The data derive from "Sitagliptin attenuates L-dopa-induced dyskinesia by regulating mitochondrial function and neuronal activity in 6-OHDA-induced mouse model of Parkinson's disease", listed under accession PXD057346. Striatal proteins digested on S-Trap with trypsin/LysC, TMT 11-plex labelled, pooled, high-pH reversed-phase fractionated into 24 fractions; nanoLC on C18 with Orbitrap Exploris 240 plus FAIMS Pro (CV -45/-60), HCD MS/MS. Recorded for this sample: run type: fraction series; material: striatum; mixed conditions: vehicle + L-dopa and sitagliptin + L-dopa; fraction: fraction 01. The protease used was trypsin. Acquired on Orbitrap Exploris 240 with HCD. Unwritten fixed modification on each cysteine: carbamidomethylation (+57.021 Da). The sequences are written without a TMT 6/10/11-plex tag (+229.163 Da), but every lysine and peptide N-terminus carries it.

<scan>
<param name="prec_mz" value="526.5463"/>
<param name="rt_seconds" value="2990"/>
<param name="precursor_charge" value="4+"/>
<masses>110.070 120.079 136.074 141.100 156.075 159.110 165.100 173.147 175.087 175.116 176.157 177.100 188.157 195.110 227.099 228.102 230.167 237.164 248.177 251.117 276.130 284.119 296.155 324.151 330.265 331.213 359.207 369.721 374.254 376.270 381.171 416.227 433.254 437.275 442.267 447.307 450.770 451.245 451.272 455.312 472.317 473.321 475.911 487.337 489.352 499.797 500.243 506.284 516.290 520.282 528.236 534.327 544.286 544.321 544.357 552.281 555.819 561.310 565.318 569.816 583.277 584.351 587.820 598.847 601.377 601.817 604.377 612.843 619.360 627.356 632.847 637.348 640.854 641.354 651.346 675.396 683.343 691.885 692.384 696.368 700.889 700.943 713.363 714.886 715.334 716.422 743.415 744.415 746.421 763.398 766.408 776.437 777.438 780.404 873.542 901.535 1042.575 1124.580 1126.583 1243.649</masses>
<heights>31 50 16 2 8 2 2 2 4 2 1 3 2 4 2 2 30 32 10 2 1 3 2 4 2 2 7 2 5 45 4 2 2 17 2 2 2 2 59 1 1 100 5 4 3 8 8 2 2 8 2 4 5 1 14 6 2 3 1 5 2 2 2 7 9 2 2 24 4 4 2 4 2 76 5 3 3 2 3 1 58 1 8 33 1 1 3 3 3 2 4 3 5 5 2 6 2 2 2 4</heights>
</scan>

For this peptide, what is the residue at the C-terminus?
K (lysine).

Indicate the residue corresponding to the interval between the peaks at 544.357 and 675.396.
Observed difference: 131.039. Matching residue: methionine (M). Residue mass: 131.040.

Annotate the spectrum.
  376.27 y1 +K
  473.32 y2 +P
  237.16 y2++
  544.36 y3 +A
  675.40 y4 +M
  601.82 y9++
  359.21 b1 +E
  416.23 b2 +G
  544.29 b3 +Q
  901.54 b4 +K
  451.27 b4++
  499.80 b5++ +P
  612.84 b7++ +PE
  641.35 b8++ +G
  714.89 b9++ +F
  780.40 b10++ +M
  455.31 y2-H2O
  442.27 b4-H2O++
  632.85 b8-NH3++
  331.21 a1
  516.29 a3
  873.54 a4
  195.11 internal PP
  227.10 internal PE
  284.12 internal PEG
  324.15 internal PPE
  381.17 internal PPEG
  528.24 internal PPEGF
  120.08 imm F
  230.17 tag ion

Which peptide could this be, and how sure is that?
EGQKPPEGFMAPK, probability 99%